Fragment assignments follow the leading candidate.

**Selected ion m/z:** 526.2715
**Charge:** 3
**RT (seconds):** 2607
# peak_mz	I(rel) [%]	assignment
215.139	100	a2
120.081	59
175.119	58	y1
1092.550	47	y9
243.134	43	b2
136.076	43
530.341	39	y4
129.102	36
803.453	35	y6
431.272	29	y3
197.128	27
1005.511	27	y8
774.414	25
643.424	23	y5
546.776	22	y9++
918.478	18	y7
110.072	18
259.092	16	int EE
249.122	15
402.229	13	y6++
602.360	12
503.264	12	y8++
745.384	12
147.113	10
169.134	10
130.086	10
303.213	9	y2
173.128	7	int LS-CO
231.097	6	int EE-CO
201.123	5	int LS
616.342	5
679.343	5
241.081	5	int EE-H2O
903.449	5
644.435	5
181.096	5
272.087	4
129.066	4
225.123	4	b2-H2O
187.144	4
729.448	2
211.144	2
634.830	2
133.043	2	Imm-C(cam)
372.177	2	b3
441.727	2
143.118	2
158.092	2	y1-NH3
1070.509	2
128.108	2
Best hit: LEELSSDC(cam)LVQKR
Chance of being right: 99%
Mods: carbamidomethylation on C8; Calculated monoisotopic mass: 1575.7927 Da; Precursor mass error: +0.0 ppm; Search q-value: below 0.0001; Stretches of unproven order: L1-E2

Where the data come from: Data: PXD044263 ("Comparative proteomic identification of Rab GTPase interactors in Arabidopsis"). Material from Arabidopsis thaliana was analysed. Protease for the digest: trypsin. Recorded on Q Exactive.